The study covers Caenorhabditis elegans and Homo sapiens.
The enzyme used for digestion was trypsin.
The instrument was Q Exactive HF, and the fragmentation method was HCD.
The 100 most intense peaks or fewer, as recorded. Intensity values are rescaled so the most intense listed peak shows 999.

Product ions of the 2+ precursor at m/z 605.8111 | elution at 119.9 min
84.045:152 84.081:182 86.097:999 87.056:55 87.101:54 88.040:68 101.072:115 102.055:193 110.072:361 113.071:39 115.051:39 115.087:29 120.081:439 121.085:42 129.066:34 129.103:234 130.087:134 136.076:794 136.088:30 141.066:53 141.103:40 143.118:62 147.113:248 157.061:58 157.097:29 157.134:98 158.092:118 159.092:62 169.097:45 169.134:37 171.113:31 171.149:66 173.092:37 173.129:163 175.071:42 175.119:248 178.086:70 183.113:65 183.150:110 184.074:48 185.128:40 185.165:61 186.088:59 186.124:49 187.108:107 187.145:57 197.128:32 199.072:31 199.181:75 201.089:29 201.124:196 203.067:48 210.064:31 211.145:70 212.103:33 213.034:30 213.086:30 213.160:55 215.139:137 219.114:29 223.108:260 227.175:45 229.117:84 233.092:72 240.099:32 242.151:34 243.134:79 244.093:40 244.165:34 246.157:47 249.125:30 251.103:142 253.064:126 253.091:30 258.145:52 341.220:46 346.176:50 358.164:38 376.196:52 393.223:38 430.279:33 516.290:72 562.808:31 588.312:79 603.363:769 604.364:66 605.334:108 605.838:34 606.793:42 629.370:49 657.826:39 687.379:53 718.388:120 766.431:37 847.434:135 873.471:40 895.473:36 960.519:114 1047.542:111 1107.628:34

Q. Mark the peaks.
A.
* 175.119 = y1
* 246.157 = y2
* 393.223 = y3
* 603.363 = y5
* 718.388 = y6
* 847.434 = y7
* 960.519 = y8
* 1047.542 = y9
* 251.103 = b2
* 158.092 = y1-NH3
* 376.196 = y3-NH3
* 233.092 = b2-H2O
* 346.176 = b3-H2O
* 223.108 = a2
* 173.129 = int(SL-CO)
* 183.113 = int(SL-H2O)
* 183.150 = int(PI-CO)
* 201.124 = int(SL)
* 211.145 = int(PI)
* 213.086 = int(DP)
* 215.139 = int(LE-CO)
* 219.114 = int(FA)
* 243.134 = int(LE)
* 358.164 = int(LED)
* 84.045 = imm E-H2O
* 86.097 = imm L/I
* 88.040 = imm D
* 102.055 = imm E
* 120.081 = imm F
* 136.076 = imm Y
* 87.101 = imm L/I 13C
* 121.085 = imm F 13C
* 604.364 = y5 13C

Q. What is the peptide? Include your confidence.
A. YSLEDPIFAR
P(correct): 99%
Competing matches: n/a

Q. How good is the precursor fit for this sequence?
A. Calc. m/z 605.8088, error +3.8 ppm.

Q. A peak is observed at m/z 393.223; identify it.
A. The identity of the m/z 393.223 peak is y3: the last 3 residues (FAR), charge 1+.

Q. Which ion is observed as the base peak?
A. The ion at m/z 86.097 is imm L/I, corresponding to the immonium ion of leucine or isoleucine.

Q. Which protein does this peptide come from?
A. G domain-containing protein (noa-1, O18196, Caenorhabditis elegans), residues 545 to 554.